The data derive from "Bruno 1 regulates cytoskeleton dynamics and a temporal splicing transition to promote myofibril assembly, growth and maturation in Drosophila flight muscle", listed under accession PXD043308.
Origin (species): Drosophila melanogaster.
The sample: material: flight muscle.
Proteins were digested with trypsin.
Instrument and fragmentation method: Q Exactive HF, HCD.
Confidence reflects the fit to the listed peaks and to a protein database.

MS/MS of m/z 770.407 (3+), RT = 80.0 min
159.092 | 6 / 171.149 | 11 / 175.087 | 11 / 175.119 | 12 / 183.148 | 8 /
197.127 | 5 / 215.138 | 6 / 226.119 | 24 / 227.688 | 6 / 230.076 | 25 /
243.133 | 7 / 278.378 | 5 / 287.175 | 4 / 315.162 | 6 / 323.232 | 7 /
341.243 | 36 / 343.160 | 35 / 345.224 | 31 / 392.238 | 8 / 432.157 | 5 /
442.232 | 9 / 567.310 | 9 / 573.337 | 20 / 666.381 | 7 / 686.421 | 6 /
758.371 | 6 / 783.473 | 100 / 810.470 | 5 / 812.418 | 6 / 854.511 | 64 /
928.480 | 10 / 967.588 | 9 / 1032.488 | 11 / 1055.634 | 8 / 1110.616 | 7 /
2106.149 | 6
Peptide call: NDIVQELEADQSIAPIIDGIR - secure
Mods: none | Elemental formula: C99H165N27O36 | Explained intensity: 64% | Cleavages seen: 11 of 20 | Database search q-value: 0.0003 | Protein: Apolipophorins (apolpp, Q9V496) | Residues: 2479-2499 | Precursor neutral mass: 2308.199 Da
Fragment assignments:
175.119,y1+
215.138,int. EL-CO
230.076,b2+
243.133,int. EL
287.175,y5++
315.162,a3+
343.160,b3+
345.224,y3+
392.238,y7++
442.232,b4+
573.337,y5+
686.421,y6+
783.473,y7+
812.418,b7+
854.511,y8+
967.588,y9+